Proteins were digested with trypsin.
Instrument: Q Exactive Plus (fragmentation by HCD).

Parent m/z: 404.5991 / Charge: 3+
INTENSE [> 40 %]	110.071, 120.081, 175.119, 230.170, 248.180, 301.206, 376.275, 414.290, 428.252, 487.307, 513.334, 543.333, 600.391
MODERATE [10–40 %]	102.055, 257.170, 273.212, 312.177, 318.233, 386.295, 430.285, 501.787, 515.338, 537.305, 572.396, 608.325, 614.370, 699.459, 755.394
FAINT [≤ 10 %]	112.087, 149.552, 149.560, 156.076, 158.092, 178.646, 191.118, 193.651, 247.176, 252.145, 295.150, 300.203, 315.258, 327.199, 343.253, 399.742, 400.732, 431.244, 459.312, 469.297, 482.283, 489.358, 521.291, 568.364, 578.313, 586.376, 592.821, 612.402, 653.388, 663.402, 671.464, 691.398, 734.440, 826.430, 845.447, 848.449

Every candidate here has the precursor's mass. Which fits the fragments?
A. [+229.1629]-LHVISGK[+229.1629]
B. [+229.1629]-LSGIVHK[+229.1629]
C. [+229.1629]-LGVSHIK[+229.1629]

B ([+229.1629]-LSGIVHK[+229.1629]). b and y ions matched: 2 for A, 9 for B and 4 for C.

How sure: 99%
Ion assignments:
- 487.307: b3
- 376.275: y1
- 110.071: immonium H
- 230.170: whole tag
- 600.391: b4
- 513.334: y2
- 257.170: y2++
- 572.396: a4
- 699.459: b5
- 430.285: b2
- 343.253: b1
- 612.402: y3
- 459.312: a3
- 315.258: a1
- 671.464: a5
- 469.297: b3-H2O